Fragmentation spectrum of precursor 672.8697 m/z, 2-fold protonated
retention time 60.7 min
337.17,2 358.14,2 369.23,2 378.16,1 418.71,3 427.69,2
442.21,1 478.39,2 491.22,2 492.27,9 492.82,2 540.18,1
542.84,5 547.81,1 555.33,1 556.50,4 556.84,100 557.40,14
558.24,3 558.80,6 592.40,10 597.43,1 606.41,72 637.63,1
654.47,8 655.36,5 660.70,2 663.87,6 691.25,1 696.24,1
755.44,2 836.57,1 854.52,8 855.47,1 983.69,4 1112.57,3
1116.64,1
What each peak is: y4 = 491.22; b6++ = 492.27; b2 = 555.33; b7++ = 556.84; b8++ = 606.41; b3 = 654.47; parent-H2O++ = 663.87; b4 = 755.44; b5-H2O = 836.57; b5 = 854.52; b5 13C = 855.47; b6 = 983.69; b7 = 1112.57
Top hit: [+304.2071]-HLVTVEEVD
Probability correct: 99%
Modifications: a TMTpro tag on the N-terminus
Elemental formula: C53[13C]7H98N12[15N]2O20
Calculated monoisotopic mass: 1343.7257 Da
Bond coverage: 7 of 8
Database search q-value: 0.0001
From protein: Large ribosomal subunit protein uL30 (rpmD, A0A291QDP3)
Species: Streptomyces formicae
Residues whose order the peaks leave open: H1-L2

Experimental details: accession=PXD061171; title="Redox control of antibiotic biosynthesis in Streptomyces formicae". The biological source of the sample is Streptomyces formicae. Sample details: material: whole-cell biomass; medium: SFM agar; time: 5 days growth. The sample was digested using trypsin. Data were collected with CID fragmentation on Orbitrap Eclipse. The fragment scans are low resolution (about ±0.5 m/z).